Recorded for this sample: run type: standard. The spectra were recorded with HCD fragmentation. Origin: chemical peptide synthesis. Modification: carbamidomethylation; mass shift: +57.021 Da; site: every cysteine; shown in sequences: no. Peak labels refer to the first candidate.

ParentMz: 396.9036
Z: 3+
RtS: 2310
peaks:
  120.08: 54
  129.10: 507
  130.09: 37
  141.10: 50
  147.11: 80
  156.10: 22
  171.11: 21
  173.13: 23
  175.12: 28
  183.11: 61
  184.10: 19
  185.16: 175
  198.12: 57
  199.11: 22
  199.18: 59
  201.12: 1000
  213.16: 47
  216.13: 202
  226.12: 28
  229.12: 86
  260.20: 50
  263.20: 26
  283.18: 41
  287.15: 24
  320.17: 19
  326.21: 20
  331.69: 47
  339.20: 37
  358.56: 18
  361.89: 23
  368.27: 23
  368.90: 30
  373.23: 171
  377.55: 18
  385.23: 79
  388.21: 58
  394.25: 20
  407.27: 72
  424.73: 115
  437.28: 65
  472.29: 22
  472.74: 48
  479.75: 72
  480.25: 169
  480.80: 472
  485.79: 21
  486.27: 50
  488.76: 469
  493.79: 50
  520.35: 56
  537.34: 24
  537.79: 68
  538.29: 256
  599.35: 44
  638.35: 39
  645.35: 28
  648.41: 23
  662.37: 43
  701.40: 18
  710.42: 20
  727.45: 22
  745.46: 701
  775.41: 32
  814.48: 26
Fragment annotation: 147.11 y1; 260.20 y2; 407.27 y3; 520.35 y4; 648.41 y5; 745.46 y6; 373.23 y6^2; 437.28 y7^2; 480.80 y8^2; 537.34 y9^2; 358.56 y9^3; 229.12 b2; 129.10 y1-H2O; 130.09 y1-NH3; 472.29 y8-NH3^2; 201.12 a2; 198.12 internal-PQ-CO; 216.13 internal-SK; 226.12 internal-PQ; 339.20 internal-PQL; 486.27 internal-PQLF; 599.35 internal-PQLFL; 120.08 imm(F)
Rank 1: DLSKPQLFLK
Match confidence: confident
Alternatives: nothing close
Mass error: -2.0 ppm | Share of listed intensity explained: 61% | Bond coverage: 9 of 9 | Order taken from the database: none